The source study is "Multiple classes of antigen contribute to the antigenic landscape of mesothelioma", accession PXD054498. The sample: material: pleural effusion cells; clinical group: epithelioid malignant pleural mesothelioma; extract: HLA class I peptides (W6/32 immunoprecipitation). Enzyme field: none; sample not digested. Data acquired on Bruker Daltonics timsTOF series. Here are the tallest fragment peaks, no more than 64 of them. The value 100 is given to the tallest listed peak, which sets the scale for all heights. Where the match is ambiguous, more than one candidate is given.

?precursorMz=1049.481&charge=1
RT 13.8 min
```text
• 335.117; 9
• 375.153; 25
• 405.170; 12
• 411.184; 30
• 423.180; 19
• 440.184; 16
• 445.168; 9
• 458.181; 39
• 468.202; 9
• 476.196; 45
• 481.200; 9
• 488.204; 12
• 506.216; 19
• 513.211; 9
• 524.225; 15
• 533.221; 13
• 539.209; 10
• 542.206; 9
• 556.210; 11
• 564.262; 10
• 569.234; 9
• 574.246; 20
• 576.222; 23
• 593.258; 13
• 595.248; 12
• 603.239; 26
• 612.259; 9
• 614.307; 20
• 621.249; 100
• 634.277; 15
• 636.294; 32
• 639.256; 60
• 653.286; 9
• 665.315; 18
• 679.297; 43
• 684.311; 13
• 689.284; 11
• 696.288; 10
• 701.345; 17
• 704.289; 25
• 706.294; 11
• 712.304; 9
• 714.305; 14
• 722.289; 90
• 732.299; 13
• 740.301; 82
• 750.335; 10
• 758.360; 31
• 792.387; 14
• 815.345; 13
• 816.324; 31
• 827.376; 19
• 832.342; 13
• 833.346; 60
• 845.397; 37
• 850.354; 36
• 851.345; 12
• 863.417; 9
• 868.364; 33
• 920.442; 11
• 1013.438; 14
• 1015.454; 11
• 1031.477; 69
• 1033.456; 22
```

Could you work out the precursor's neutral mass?
The expression (m/z − 1.00728) × 1 evaluates to 1048.474 Da.

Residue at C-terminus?
Tryptophan (W)

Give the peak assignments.
468.20 = b4-H2O | 564.26 = y5 | 614.31 = b5 | 679.30 = y6 | 684.31 = b6-NH3 | 701.35 = b6 | 758.36 = b7 | 792.39 = y7 | 827.38 = b8-H2O | 845.40 = b8 | 920.44 = y8 | 1031.48 = p-H2O

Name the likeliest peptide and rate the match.
EQIDKSGSW
Est. probability: 99%
Further peaks fit a co-eluting peptide: DTTGTYTQY (1+), giving 375.15 = b4 | 411.18 = y3 | 476.20 = b5 | 574.25 = y4 | 639.26 = b6 | 740.30 = b7 | 868.36 = b8